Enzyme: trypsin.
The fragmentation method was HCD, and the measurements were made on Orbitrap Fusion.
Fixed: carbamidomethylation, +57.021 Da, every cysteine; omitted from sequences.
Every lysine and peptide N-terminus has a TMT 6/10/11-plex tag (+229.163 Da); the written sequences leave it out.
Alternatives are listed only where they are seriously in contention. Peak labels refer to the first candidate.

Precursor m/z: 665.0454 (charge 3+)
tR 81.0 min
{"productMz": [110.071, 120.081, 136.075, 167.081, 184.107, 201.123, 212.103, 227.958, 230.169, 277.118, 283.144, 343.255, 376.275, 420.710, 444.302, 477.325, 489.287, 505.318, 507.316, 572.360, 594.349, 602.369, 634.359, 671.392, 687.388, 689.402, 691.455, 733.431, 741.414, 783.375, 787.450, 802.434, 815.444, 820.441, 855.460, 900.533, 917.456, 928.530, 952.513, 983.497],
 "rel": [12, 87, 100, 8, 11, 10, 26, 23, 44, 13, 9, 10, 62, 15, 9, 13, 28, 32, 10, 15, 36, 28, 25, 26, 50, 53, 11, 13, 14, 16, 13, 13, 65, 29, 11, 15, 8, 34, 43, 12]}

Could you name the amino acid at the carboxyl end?
Residue: lysine (K).

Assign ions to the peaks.
y1 376.275, y2 507.316, y3 594.349, y4 741.414, y5 855.460, y6 952.513, b1 343.255, b2 444.302, b3 572.360, b4 687.388, b5 815.444, b6 928.530, a5 787.450, a6 900.533, internal PN-CO 184.107, internal PN 212.103, immonium F 120.081, tag ion 230.169

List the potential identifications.
LTQDQLIPNFSMK
P(correct): 99%
Other candidates: none found

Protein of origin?
E3 ubiquitin-protein ligase CHIP (STUB1, Q9XYW6), residues 261 to 273.

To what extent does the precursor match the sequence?
The m/z should be 665.0446 in theory, so the error is +1.2 ppm.

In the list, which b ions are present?
b1, b2, b3, b4, b5 and b6.